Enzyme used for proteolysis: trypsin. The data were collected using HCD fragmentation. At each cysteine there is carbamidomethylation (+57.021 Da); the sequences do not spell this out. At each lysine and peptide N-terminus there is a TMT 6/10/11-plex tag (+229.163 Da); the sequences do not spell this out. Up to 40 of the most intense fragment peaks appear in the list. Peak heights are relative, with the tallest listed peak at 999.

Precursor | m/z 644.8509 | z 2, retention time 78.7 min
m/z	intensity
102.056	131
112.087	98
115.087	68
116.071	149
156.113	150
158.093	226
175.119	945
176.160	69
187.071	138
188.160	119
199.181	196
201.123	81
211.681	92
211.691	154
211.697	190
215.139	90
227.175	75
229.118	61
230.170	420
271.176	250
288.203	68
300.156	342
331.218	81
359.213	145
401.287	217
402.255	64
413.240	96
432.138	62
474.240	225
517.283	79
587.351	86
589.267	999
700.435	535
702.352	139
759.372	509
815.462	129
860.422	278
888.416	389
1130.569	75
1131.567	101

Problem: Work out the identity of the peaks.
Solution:
immonium E: 102.056
immonium R-NH3: 112.087
y(1)-NH3: 158.093
y(1): 175.119
int(GE): 187.071
int(LL-CO): 199.181
int(DI-CO): 201.123
int(LL): 227.175
int(DI): 229.118
tag ion: 230.170
y(2)-NH3: 271.176
y(2): 288.203
int(IGE): 300.156
a(1): 331.218
b(1): 359.213
y(3): 401.287
int(IGEL): 413.240
b(2): 474.240
y(5): 587.351
b(3): 589.267
y(6): 700.435
b(4): 702.352
b(5): 759.372
y(7): 815.462
a(6): 860.422
b(6): 888.416

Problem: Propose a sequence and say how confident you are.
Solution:
1. EDDIGELLR, probability 99%

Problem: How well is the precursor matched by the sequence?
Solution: Compared with the calculated m/z (644.8509), the error amounts to -0.1 ppm.

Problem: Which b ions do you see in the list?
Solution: b1, b2, b3, b4, b5 and b6.

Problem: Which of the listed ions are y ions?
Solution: y1, y2, y3, y5, y6 and y7.